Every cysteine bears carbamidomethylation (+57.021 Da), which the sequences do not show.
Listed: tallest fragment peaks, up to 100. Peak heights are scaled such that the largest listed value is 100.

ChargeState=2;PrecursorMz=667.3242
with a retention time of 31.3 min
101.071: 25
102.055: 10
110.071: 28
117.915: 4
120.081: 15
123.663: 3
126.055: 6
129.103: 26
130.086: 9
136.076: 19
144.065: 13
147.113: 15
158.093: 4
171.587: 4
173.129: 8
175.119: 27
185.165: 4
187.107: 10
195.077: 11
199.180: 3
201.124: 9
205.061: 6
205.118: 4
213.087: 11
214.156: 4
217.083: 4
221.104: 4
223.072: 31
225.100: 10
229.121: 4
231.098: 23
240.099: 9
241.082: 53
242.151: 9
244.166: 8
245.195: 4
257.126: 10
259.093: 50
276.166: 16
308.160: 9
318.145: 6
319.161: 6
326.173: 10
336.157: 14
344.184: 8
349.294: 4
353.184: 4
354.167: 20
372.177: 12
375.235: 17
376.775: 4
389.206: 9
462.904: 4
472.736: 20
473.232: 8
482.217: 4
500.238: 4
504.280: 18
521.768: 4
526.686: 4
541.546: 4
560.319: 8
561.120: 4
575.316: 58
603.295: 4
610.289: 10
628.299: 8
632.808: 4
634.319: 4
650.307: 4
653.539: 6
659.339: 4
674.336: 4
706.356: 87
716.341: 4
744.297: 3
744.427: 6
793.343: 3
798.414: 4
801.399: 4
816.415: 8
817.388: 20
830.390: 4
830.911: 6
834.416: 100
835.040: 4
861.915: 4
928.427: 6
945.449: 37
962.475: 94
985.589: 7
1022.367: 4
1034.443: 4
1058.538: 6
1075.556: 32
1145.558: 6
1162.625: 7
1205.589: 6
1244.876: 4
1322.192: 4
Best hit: [Acetyl]-ESLQQMAEVTR
How sure: firm
Modified residues: acetylation on the N-terminus; Elemental formula: C54H92N16O21S; Theoretical neutral mass: 1332.6344 Da; Precursor error: -0.4 ppm; Backbone bonds with an ion: 9 of 10; Protein match: Glucosidase 2 subunit beta (PRKCSH, P14314); Protein positions: 125-135; Order not shown by the fragments: E1-S2
Explained peaks:
- 175.119: y1
- 276.166: y2
- 375.235: y3
- 504.280: y4
- 575.316: y5
- 706.356: y6
- 834.416: y7
- 962.475: y8
- 1075.556: y9
- 259.093: b2
- 372.177: b3
- 500.238: b4
- 628.299: b5
- 158.093: y1-NH3
- 817.388: y7-NH3
- 945.449: y8-NH3
- 472.736: y8-H2O 2+
- 473.232: y8-NH3 2+
- 1058.538: y9-NH3
- 1145.558: y10-NH3
- 241.082: b2-H2O
- 354.167: b3-H2O
- 610.289: b5-H2O
- 144.065: a1
- 231.098: a2
- 344.184: a3
- 173.129: internal SL-CO
- 201.124: internal SL
- 214.156: internal LQ-CO
- 229.121: internal EV
- 242.151: internal LQ
- 257.126: internal QQ
- 101.071: imm. Q
- 102.055: imm. E

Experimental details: Material from Homo sapiens was analysed. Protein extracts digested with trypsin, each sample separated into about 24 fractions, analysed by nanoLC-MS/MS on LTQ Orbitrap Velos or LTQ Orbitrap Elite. Digestion was done with trypsin. The spectra were recorded with HCD fragmentation.